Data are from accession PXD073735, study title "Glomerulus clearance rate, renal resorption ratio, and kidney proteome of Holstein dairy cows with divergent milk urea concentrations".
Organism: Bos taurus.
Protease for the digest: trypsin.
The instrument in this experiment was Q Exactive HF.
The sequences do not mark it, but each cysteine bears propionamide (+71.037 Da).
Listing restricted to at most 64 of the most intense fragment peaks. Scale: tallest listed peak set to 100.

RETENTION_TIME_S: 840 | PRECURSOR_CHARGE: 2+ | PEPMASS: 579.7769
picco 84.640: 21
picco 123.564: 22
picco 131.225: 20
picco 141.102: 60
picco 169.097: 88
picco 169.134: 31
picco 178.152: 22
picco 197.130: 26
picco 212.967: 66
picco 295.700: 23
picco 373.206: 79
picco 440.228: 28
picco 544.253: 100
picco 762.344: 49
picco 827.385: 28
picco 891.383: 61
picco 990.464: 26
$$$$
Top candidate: APVEGM[Oxidation]GQPEK
Confidence in the match: 0.99
Mods: oxidation on M6
Chemical formula: C48H79N13O18S
Calculated monoisotopic mass: 1157.5387 Da
Backbone bonds with an ion: 5 of 10
Species: Bos taurus
Residues whose order the peaks leave open: G5-Q8, P9-K11
Ion assignments: y3 (373.206), y7 (762.344), y8 (891.383), y9 (990.464), y10(2+) (544.253), b2 (169.097), y8-CH4SO (827.385), a2 (141.102), int PV-CO (169.134), int PV (197.130)